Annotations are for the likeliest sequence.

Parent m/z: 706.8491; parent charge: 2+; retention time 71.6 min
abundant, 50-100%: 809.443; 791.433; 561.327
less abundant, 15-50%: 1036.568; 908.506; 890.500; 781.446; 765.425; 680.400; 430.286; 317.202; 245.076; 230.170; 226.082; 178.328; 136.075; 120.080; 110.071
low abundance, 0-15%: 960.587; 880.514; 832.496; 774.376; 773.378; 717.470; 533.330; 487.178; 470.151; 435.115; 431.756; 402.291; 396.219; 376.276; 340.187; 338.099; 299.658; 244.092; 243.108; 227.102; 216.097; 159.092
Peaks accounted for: 120.080 [imm. F], 216.097 [int NE-CO], 226.082 [int NE-H2O], 230.170 [intact tag], 243.108 [int QN], 244.092 [int NE], 245.076 [y2-H2O], 317.202 [b1], 402.291 [a2], 430.286 [b2], 487.178 [y4-H2O], 533.330 [a3], 561.327 [b3], 781.446 [a5], 791.433 [b5-H2O], 809.443 [b5], 880.514 [a6], 890.500 [b6-H2O], 908.506 [b6], 1036.568 [b7]
Candidate: [TMT6plex]-SIMFTVQNED
How sure: high
Modifications: a TMT 6/10/11-plex tag on the N-terminus; Theoretical neutral mass: 1411.6856 Da; Precursor error: -1.4 ppm; Intensity explained: 69%; Protein match: Interleukin-18 (IL18, Q14116); Residues: 184-193; Taxon: Homo sapiens; Observed mass: 1411.684 Da; Stretches of unproven order: F4-T5, N8-D10

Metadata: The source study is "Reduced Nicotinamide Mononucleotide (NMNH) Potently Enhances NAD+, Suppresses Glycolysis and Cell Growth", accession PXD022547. Material from Homo sapiens was analysed. Proteins extracted in 8 M urea, reduced, alkylated, trypsin digested 14 h, TMT sixplex labelled, pooled, desalted, HPLC fractionated; nano-LC-MS/MS on Orbitrap Fusion Lumos in data-dependent acquisition. Recorded for this sample: material: cultured cells. The protease here was trypsin. Which instrument and fragmentation? Orbitrap Fusion Lumos and HCD.